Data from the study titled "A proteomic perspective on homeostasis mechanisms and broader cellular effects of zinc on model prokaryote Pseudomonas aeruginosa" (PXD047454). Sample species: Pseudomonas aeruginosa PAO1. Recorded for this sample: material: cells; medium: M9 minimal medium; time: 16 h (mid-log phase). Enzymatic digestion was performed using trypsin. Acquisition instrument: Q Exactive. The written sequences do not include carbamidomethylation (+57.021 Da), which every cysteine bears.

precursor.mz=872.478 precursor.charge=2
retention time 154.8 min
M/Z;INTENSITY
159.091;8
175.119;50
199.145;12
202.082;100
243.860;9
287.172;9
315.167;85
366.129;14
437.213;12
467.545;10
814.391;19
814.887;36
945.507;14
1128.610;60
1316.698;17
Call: SNLLSTPSLLTLDNQK
Conf.: good, 90%
Explained intensity: 60%
Backbone bonds with an ion: 4 of 15
Neutral mass: 1742.941 Da
Order not fixed by the main ion series: S1-N2, S5-T6, P7-K16
Annotated peaks: 1128.610 -> y10; 1316.698 -> y12; 202.082 -> b2; 315.167 -> b3; 287.172 -> a3